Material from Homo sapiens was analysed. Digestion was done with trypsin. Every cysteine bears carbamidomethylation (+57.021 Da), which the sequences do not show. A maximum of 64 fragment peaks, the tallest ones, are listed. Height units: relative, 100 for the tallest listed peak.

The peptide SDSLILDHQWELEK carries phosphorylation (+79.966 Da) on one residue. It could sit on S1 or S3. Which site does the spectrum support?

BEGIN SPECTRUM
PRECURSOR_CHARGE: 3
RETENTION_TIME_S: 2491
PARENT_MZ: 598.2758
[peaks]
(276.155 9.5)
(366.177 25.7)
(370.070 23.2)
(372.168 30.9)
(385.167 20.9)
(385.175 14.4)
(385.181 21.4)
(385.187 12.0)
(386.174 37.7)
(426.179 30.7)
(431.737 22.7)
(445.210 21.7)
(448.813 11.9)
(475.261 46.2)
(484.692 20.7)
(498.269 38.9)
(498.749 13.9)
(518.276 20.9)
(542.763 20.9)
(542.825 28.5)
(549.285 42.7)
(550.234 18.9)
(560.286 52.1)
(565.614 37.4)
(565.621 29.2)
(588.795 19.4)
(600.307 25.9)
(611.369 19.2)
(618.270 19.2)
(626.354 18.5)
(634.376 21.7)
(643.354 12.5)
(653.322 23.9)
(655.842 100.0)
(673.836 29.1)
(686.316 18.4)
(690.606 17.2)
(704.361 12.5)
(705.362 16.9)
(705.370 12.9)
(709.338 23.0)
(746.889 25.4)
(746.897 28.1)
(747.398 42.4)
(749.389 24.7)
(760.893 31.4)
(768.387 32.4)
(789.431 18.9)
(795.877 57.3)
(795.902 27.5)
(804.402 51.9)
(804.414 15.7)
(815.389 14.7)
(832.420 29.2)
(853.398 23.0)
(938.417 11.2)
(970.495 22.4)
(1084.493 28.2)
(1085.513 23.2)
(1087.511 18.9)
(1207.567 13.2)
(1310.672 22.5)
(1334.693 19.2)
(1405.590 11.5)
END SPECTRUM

y12++ at 795.877 and y13++ at 853.398 can be matched with the modification on S3, but not with it on S1. Position of the modification: S3. Written out: SDS[Phospho]LILDHQWELEK.

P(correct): 98%
Peak labels: 276.155 (y2) | 366.177 (internal LDH) | 370.070 (b3) | 385.175 (b4-H3PO4) | 475.261 (y11+++) | 518.276 (y4) | 542.763 (y8++) | 565.621 (parent-H3PO4+++) | 655.842 (y10++) | 704.361 (y5) | 746.897 (y12-H3PO4++) | 747.398 (y12-H3PO4++ isotope) | 795.877 (y12++) | 804.402 (y13-H3PO4++) | 815.389 (y6-NH3) | 832.420 (y6) | 853.398 (y13++) | 1084.493 (y8) | 1310.672 (y10)